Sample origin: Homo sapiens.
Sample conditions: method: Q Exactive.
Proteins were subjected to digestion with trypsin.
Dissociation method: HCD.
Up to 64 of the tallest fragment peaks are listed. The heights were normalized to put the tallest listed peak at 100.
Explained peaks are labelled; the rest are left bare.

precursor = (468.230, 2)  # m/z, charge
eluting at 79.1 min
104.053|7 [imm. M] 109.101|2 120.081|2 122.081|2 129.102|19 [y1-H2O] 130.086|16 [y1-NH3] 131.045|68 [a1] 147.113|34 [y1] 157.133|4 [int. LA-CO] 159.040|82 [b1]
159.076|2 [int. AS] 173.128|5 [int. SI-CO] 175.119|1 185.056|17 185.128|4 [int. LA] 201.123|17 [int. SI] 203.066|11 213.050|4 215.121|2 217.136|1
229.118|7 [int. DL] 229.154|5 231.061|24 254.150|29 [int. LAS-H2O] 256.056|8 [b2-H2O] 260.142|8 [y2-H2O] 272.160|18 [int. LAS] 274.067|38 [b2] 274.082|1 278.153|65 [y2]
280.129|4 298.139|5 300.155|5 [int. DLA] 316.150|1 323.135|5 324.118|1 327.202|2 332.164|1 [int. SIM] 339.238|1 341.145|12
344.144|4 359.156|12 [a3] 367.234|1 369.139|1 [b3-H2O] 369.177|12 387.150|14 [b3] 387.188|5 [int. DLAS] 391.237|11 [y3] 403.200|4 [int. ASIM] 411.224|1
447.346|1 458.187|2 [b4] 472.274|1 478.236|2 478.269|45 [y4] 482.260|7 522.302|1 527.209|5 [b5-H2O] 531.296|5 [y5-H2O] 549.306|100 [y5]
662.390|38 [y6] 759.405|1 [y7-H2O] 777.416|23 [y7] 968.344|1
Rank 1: (carb)-DDLASIMK (0.99)
Matched intensity: 84%
Cleavages seen: 7 of 7
Protein: Galactose-1-phosphate uridylyltransferase (GALT, P07902)
Protein positions: 273-280
Species: Homo sapiens
Order not fixed by the main ion series: none